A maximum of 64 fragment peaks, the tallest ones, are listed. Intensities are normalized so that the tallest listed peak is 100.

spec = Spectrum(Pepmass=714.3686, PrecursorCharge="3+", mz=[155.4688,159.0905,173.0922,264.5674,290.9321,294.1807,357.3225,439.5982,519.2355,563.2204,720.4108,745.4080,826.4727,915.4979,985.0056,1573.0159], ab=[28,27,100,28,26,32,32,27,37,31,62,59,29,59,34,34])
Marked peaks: 159.0905 W immonium, 173.0922 b2, 519.2355 y4, 745.4080 y6, 826.4727 y7-H2O, 985.0056 y17++
Putative peptide: TASWDISSHQLAVILNEEK
ID confidence: 0.60

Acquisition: The sample was taken from Flavobacterium johnsoniae. Recorded for this sample: strain: CJ1827 (streptomycin-resistant derivative of ATCC 17061); material: cell lysate; medium: Casitone Yeast Extract (CYE); extract: anti-GFP co-immunoprecipitation after DSSO cross-linking. Digestion of the proteins employed trypsin. Instrument | Q Exactive Plus. Fragments with a clear isotope pattern were recalculated as singly charged ions.